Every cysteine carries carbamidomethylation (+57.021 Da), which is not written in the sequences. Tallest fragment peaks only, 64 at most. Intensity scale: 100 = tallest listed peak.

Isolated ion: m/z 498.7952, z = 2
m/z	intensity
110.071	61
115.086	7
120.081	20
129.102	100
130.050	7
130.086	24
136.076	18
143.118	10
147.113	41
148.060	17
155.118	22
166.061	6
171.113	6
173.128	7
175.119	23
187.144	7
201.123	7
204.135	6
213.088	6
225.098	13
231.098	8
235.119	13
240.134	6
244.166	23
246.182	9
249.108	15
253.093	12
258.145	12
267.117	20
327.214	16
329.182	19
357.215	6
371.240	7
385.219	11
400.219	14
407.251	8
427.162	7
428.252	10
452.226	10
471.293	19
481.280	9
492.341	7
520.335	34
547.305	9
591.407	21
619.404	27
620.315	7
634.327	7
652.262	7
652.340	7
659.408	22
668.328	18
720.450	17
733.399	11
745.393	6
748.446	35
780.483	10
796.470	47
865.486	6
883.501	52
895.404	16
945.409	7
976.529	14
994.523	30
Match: ISHNLSVVK
Reliability: 99%
Modifications: none | Elemental formula: C44H77N13O13 | Calculated monoisotopic mass: 995.5764 Da | Precursor mass error: -0.5 ppm | Intensity explained: 39% | Bond coverage: 7 of 8 | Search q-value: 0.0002 | Peptide ends: one end was not made by the enzyme | Residues whose order the peaks leave open: L5-S6
Explained peaks:
ion	m/z
imm(H)	110.071
y1-H2O	129.102
y1-NH3	130.086
y1	147.113
a2	173.128
b2	201.123
y2	246.182
b4	452.226
b5-H2O	547.305
b6-H2O	634.327
b6	652.340
y6	659.408
b7-H2O	733.399
y7	796.470
y8-H2O	865.486
y8	883.501

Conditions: Digestion of the proteins employed trypsin. Spectrometer: Orbitrap Exploris 480.